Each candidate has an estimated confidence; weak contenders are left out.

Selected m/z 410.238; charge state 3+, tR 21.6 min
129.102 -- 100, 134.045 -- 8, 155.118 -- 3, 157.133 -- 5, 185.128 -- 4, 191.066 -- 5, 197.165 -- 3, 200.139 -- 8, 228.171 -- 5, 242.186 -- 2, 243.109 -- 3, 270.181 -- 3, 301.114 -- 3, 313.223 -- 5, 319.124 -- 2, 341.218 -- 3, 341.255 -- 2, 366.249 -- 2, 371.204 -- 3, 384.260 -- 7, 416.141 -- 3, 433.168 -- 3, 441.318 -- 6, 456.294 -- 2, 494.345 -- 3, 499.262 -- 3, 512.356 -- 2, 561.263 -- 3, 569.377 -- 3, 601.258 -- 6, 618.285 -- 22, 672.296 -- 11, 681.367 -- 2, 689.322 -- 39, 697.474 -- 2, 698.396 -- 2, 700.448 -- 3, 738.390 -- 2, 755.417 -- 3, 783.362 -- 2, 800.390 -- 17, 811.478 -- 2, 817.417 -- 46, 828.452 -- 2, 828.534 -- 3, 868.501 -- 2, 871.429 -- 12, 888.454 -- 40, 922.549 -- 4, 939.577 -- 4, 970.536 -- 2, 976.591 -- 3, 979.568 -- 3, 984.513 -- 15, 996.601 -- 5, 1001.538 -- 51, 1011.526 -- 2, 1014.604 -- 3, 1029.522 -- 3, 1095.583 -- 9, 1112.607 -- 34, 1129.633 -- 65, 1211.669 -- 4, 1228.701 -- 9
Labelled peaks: 134.045 -> y1, 191.066 -> y2, 319.124 -> y3, 433.168 -> y4, 561.263 -> y5, 618.285 -> y6, 689.322 -> y7, 817.417 -> y8, 888.454 -> y9, 1001.538 -> y10, 1129.633 -> y11, 228.171 -> b2, 341.255 -> b3, 301.114 -> y3-18, 416.141 -> y4-17, 601.258 -> y6-17, 672.296 -> y7-17, 800.390 -> y8-17, 871.429 -> y9-17, 984.513 -> y10-17, 1112.607 -> y11-17, 1228.701 -> parent, 157.133 -> internal LA-28, 185.128 -> internal LA, 200.139 -> internal AK, 242.186 -> internal KL, 243.109 -> internal NQ, 313.223 -> internal KLA, 371.204 -> internal KNQ, 384.260 -> internal LAKA, 441.318 -> internal KLAK
Peptide call: VKLAKAGKNQGD [secure, 99%]
Modified residues: none
Chemical formula: C52H93N17O17
Calculated monoisotopic mass: 1227.6935 Da
Bonds covered: 11 of 11
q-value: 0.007
Organism: Homo sapiens
Neutral mass: 1227.692 Da

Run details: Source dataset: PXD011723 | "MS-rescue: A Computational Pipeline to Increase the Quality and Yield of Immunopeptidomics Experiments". Sample from Homo sapiens. Recorded for this sample: strain: Jurkat; material: cells; health: T-cell acute lymphoblastic leukemia; treatment: lysis with Triton X-100; dose: 0.113% (w/v); detergent concentration: high relative to critical micelle concentration; extract: HLA class I immunoprecipitation (W6/32); fraction: pooled odd fractions. The experiment did not involve protease digestion of the sample. Mass spectrometer: Orbitrap Fusion Lumos.